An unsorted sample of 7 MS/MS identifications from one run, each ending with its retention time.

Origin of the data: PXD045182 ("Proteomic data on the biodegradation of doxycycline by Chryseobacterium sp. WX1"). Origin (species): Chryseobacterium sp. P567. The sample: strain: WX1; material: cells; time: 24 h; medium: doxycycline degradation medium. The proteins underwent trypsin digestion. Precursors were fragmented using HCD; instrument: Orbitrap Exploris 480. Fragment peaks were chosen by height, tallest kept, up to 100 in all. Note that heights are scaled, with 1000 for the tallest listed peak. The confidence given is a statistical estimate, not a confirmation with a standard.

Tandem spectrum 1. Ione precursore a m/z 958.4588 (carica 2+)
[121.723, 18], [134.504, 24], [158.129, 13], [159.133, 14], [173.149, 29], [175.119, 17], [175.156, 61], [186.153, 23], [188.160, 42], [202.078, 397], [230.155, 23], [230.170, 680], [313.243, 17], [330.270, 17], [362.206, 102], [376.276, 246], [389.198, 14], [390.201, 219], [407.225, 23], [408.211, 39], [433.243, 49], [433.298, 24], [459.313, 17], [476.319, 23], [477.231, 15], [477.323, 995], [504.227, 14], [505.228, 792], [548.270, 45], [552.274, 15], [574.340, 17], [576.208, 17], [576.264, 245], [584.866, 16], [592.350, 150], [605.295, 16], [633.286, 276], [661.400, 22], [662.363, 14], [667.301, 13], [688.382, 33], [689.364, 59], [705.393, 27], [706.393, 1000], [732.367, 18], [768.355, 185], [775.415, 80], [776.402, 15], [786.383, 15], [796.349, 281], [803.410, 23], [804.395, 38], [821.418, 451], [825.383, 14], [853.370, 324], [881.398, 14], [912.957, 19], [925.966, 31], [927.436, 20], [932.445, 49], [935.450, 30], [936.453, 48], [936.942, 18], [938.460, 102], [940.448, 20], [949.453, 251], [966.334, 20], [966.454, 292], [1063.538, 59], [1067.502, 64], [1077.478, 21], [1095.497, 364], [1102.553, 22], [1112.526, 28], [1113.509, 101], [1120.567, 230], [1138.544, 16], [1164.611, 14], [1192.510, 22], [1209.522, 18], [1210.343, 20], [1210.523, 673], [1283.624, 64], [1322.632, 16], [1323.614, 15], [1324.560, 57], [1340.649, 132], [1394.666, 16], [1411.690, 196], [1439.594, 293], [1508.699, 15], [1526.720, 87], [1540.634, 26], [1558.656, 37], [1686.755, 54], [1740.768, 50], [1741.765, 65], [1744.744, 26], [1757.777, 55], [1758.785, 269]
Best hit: (+229.16)-C(+57.02)DAGYGIEN(+0.98)NDTK(+229.16)
Confidence: high, 99%
Alternatives: n/a
Fragment assignments: y1 376.276, y2 477.323, y3 592.350, y4 706.393, y5 821.418, y7 1063.538, y8 1120.567, y9 1283.624, y10 1340.649, y11 1411.690, y12 1526.720, b1 390.201, b2 505.228, b3 576.264, b4 633.286, b5 796.349, b6 853.370, b7 966.454, b8 1095.497, b9 1210.523, b10 1324.560, b11 1439.594, b12 1540.634, y2-H2O 459.313, y3-H2O 574.340, y4-H2O 688.382, y4-NH3 689.364, y5-H2O 803.410, y5-NH3 804.395, y6-H2O 932.445, y8-H2O 1102.553, y8-NH3^2 552.274, y10-H2O 1322.632, y10-NH3 1323.614, y11-NH3 1394.666, y12-H2O 1508.699, b8-H2O 1077.478, b9-H2O 1192.510, a1 362.206, a2 477.231, a3 548.270, a4 605.295, a5 768.355, a7 938.460, a8 1067.502, p-H2O^2 949.453, tag ion 230.170
RT: 21.4 min

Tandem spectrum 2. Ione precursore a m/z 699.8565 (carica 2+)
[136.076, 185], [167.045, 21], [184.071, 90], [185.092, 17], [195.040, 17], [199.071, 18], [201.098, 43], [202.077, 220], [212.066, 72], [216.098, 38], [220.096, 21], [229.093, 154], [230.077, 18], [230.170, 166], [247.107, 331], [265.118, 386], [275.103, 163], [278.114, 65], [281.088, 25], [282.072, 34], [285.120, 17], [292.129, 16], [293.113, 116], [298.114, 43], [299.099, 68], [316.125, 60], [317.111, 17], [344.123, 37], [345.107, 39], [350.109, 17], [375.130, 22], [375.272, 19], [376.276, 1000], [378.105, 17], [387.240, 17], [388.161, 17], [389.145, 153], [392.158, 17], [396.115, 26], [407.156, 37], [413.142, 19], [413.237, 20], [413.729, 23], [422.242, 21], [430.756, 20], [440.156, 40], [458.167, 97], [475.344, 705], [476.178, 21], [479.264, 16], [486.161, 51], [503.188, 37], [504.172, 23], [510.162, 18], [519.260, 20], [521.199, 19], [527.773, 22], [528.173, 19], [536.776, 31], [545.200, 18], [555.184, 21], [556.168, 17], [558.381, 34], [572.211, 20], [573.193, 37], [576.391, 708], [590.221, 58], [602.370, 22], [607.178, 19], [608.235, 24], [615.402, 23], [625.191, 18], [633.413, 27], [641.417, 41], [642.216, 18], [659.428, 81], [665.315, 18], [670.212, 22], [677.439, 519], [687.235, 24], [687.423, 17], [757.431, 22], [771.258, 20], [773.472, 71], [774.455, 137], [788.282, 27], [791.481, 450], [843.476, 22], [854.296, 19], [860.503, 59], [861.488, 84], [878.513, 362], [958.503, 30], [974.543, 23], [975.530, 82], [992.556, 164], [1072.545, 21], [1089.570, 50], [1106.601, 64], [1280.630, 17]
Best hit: EYNNSNTTVK(+229.16)
Confidence: high, 99%
Alternatives: n/a
Fragment assignments: y1 376.276, y2 475.344, y3 576.391, y4 677.439, y5 791.481, y6 878.513, y7 992.556, y8 1106.601, b2 293.113, b3 407.156, b4 521.199, b5 608.235, y3-H2O 558.381, y4-H2O 659.428, y5-H2O 773.472, y5-NH3 774.455, y5-H2O^2 387.240, y6-H2O 860.503, y6-NH3 861.488, y6-H2O^2 430.756, y7-H2O 974.543, y7-NH3 975.530, y8-NH3 1089.570, b2-H2O 275.103, b3-H2O 389.145, b4-H2O 503.188, b4-NH3 504.172, b5-H2O 590.221, a2 265.118, NN-CO internal 201.098, NT internal 216.098, NN internal 229.093, YN internal 278.114, NNS-H2O internal 298.114, NNS internal 316.125, YNN internal 392.158, imm Y 136.076, tag ion 230.170
RT: 11.8 min

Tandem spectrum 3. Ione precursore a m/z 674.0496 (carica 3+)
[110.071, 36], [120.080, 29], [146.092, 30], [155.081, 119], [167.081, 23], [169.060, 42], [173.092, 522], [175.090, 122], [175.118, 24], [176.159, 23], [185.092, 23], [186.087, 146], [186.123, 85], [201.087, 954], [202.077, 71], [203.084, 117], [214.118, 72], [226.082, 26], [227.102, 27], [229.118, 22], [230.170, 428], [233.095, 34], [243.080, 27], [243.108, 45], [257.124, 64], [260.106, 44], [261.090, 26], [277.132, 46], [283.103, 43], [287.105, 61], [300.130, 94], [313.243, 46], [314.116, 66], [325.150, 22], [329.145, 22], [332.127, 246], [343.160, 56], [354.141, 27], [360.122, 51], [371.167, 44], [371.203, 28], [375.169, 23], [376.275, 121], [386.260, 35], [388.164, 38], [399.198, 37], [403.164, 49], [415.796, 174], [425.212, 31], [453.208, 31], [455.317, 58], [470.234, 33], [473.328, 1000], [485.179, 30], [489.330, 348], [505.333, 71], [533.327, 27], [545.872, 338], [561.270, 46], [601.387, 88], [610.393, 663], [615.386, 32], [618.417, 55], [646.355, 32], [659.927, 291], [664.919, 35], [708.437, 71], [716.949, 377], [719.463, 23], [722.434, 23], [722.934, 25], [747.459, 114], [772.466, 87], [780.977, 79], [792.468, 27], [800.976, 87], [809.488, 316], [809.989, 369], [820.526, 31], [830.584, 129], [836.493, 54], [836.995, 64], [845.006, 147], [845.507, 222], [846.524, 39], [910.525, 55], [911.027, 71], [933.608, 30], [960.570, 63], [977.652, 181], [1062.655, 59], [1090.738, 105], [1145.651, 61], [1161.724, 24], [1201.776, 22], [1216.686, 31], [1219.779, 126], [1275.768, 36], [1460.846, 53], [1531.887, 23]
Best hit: AEMAGQNVEIFK(+229.16)PK(+229.16)
Confidence: high, 99%
Alternatives: n/a
Fragment assignments: y1 376.275, y2 473.328, y3 830.584, y3^2 415.796, y4 977.652, y4^2 489.330, y5 1090.738, y5^2 545.872, y6 1219.779, y6^2 610.393, y7^2 659.927, y8^2 716.949, y9^2 780.977, y10^2 809.488, y11^2 845.006, y12^2 910.525, b2 201.087, b3 332.127, b4 403.164, y2-H2O 455.317, y6-H2O 1201.776, y6-H2O^2 601.387, y8-NH3^2 708.437, y9-NH3^2 772.466, y10-NH3^2 800.976, y11-NH3^2 836.493, b3-H2O 314.116, a2 173.092, a4 375.169, MA-CO internal 175.090, GQ internal 186.087, NV-CO internal 186.123, MA internal 203.084, NV internal 214.118, VE internal 229.118, EM-CO internal 233.095, EM-H2O internal 243.080, QN internal 243.108, AGQ internal 257.124, MAG internal 260.106, EM internal 261.090, GQN internal 300.130, NVE-H2O internal 325.150, NVE internal 343.160, AGQN internal 371.167, MAGQ internal 388.164, GQNV internal 399.198, FK(+229.16) internal 505.333, IFK(+229.16) internal 618.417, EIFK(+229.16) internal 747.459, imm F 120.080, tag ion 230.170, y10^2 isotope 809.989, y11-NH3^2 isotope 836.995, y11^2 isotope 845.507, y12^2 isotope 911.027
RT: 29.6 min

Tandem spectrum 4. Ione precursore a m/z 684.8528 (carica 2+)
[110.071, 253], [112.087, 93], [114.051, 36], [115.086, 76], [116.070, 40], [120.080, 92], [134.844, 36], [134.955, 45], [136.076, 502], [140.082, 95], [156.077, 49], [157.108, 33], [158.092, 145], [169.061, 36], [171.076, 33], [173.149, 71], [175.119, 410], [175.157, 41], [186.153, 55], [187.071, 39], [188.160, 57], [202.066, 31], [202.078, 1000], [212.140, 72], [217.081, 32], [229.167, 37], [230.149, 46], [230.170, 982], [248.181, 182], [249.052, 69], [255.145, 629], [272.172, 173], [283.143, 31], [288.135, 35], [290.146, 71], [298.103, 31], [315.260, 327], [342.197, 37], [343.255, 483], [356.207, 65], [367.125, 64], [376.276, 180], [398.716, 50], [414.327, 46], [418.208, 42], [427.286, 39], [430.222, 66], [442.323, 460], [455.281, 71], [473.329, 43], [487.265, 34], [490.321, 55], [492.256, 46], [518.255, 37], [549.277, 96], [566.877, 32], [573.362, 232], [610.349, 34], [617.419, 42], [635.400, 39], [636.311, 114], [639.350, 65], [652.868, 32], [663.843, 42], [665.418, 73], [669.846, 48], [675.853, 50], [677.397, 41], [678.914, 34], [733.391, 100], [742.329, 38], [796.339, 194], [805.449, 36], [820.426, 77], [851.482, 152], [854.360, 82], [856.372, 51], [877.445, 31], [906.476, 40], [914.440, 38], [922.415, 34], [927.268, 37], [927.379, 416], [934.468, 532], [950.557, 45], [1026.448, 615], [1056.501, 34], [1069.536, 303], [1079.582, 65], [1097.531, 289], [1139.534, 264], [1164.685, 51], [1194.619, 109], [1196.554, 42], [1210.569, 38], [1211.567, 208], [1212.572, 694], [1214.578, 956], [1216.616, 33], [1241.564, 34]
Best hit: (+229.16)-LVMC(+57.02)SGGYPR
Confidence: high, 99%
Alternatives: n/a
Fragment assignments: y1 175.119, y2 272.172, y4 492.256, y5 549.277, y6 636.311, y7 796.339, y8 927.379, y9 1026.448, b1 343.255, b2 442.323, b3 573.362, b4 733.391, b5 820.426, b6 877.445, b7 934.468, b8 1097.531, y1-H2O 157.108, y1-NH3 158.092, y2-NH3 255.145, y3-NH3 418.208, a1 315.260, a2 414.327, a7 906.476, a8 1069.536, p-H2O^2 675.853, imm R-NH3 112.087, imm Y 136.076, tag ion 230.170
RT: 26.9 min

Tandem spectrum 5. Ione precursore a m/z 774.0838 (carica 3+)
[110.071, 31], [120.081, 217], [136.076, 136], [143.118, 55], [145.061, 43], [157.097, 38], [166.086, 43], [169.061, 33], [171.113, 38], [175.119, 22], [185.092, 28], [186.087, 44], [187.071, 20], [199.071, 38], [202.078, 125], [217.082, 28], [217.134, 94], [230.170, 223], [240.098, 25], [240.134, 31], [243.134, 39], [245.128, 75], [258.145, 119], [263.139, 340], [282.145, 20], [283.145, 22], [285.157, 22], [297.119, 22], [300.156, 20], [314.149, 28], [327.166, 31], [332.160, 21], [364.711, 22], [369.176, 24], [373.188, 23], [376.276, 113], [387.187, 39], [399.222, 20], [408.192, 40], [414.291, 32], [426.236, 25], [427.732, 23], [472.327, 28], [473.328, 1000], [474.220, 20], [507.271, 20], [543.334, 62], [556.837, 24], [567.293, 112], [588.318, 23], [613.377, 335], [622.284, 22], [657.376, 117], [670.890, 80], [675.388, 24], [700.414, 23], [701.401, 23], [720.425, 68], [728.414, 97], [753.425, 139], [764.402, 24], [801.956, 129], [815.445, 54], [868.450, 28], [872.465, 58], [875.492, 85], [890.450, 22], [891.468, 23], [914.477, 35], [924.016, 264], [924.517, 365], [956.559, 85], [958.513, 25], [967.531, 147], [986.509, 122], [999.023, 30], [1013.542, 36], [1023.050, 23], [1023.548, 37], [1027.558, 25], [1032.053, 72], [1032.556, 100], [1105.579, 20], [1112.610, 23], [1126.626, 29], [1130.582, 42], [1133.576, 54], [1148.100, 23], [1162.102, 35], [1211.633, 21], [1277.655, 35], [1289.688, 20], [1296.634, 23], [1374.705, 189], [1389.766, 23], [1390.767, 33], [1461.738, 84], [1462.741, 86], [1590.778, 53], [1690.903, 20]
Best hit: SGIESPFYVDLRPLASDPK(+229.16)
Confidence: high, 99%
Alternatives: n/a
Fragment assignments: y1 376.276, y2 473.328, y4 675.388, y7 956.559, y8^2 556.837, y9^2 613.377, y10^2 670.890, y11^2 720.425, y12^2 801.956, y13^2 875.492, y14^2 924.016, y15^2 967.531, y16^2 1032.053, b2 145.061, b3 258.145, b4 387.187, b5 474.220, b13 1461.738, y4-H2O 657.376, y5-H2O 728.414, y5-H2O^2 364.711, y16-H2O^2 1023.050, y16-NH3^2 1023.548, b3-H2O 240.134, b4-H2O 369.176, GI-CO internal 143.118, SP-CO internal 157.097, GI internal 171.113, SP internal 185.092, ES-H2O internal 199.071, ES internal 217.082, PF-CO internal 217.134, IE internal 243.134, PF internal 245.128, YV internal 263.139, GIE-H2O internal 282.145, GIE internal 300.156, SPF-H2O internal 314.149, SPF internal 332.160, PFY internal 408.192, PFYVD internal 622.284, imm F 120.081, imm Y 136.076, tag ion 230.170, y14^2 isotope 924.517, y16^2 isotope 1032.556, b13 isotope 1462.741
RT: 38.5 min

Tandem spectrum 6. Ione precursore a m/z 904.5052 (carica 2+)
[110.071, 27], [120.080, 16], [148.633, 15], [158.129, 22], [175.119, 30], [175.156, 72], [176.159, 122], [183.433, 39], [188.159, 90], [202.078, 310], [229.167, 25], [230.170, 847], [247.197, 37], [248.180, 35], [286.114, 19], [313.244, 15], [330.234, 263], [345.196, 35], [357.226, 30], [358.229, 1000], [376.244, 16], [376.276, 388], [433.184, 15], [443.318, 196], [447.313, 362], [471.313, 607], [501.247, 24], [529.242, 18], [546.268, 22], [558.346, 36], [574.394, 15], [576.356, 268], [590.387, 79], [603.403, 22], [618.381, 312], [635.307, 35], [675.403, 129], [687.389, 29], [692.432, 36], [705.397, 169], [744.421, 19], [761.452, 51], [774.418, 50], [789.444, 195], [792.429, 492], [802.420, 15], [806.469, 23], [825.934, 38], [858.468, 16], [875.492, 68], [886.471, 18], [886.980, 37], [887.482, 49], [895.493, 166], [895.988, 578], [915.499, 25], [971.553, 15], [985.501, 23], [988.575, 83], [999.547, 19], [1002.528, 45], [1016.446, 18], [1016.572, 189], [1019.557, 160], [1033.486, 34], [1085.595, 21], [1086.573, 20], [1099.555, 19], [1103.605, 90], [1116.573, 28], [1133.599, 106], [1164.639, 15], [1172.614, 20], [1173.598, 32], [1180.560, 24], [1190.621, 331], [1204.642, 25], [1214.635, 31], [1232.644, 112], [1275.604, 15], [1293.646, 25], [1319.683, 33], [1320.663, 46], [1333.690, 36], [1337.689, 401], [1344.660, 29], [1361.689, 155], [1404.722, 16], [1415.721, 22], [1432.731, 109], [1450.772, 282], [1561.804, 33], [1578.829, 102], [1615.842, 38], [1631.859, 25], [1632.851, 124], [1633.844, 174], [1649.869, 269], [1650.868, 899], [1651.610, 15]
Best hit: (+229.16)-QIFGNNISEEAK(+229.16)
Confidence: high, 99%
Alternatives: n/a
Fragment assignments: y1 376.276, y2 447.313, y3 576.356, y4 705.397, y5 792.429, y7 1019.557, y8 1133.599, y9 1190.621, y10 1337.689, y11 1450.772, b1 358.229, b2 471.313, b3 618.381, b4 675.403, b5 789.444, b7 1016.572, b8 1103.605, b9 1232.644, b10 1361.689, b11 1432.731, y3-H2O 558.346, y4-H2O 687.389, y5-H2O 774.418, y7-NH3 1002.528, y8-NH3 1116.573, y9-H2O 1172.614, y9-NH3 1173.598, y10-H2O 1319.683, y10-NH3 1320.663, b7-NH3 999.547, b8-H2O 1085.595, b8-NH3 1086.573, b9-H2O 1214.635, b10-NH3 1344.660, a1 330.234, a2 443.318, a3 590.387, a5 761.452, a7 988.575, a10 1333.690, p-H2O^2 895.493, p-NH3^2 895.988, GNN internal 286.114, FGNN internal 433.184, imm F 120.080, tag ion 230.170
RT: 30.1 min

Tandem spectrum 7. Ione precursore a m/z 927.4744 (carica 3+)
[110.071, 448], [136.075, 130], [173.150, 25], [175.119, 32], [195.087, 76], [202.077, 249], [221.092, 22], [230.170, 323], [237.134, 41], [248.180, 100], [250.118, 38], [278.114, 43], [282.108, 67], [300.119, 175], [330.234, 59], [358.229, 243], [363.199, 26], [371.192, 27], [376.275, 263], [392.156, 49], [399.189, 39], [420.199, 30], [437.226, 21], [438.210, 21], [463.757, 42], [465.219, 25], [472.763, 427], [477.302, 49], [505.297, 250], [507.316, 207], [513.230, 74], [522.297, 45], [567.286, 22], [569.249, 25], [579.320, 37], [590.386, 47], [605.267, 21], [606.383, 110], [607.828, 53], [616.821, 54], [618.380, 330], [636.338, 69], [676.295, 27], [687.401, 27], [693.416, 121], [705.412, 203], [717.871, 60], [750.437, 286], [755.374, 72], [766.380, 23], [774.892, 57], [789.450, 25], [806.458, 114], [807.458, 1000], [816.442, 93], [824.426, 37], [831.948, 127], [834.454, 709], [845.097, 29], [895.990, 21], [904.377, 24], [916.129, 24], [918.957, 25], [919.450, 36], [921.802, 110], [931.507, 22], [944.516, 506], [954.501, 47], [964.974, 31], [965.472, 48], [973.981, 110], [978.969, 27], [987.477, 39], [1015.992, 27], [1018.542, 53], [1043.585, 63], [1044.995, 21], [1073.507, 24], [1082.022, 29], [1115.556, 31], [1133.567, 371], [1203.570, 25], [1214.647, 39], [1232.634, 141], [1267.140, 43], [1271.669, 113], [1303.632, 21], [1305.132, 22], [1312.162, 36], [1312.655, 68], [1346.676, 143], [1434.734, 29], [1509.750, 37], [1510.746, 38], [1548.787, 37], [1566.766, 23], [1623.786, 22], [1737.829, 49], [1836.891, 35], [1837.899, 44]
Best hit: (+229.16)-QFISEPSDVNYGGNVHGGSVMK(+229.16)
Confidence: high, 99%
Alternatives: n/a
Fragment assignments: y1 376.275, y2 507.316, y3 606.383, y4 693.416, y5 750.437, y6 807.458, y7 944.516, y7^2 472.763, y8 1043.585, y8^2 522.297, y9^2 579.320, y10 1214.647, y10^2 607.828, y11 1271.669, y11^2 636.338, y12 1434.734, y12^2 717.871, y13 1548.787, y13^2 774.892, y14^2 824.426, y17^2 973.981, y19^2 1082.022, b1 358.229, b2 505.297, b3 618.380, b4 705.412, b5 834.454, b6 931.507, b7 1018.542, b8 1133.567, b9 1232.634, b10 1346.676, b11 1509.750, b12 1566.766, b13 1623.786, b14 1737.829, b15 1836.891, b16^2 987.477, b17^2 1015.992, y6-H2O 789.450, y7-H2O^2 463.757, y13-NH3^2 766.380, y17-H2O^2 964.974, y17-NH3^2 965.472, y19-NH3^2 1073.507, b4-H2O 687.401, b5-H2O 816.442, b8-H2O 1115.556, b16-NH3^2 978.969, a1 330.234, a2 477.302, a3 590.386, a5 806.458, p-NH3^3 921.802, HG internal 195.087, YG internal 221.092, VH internal 237.134, NY-CO internal 250.118, NY internal 278.114, PSD-H2O internal 282.108, PSD internal 300.119, NYGG internal 392.156, PSDV internal 399.189, PSDVN internal 513.230, PSDVNY internal 676.295, imm H 110.071, imm Y 136.075, tag ion 230.170, b11 isotope 1510.746, b15 isotope 1837.899
RT: 29.4 min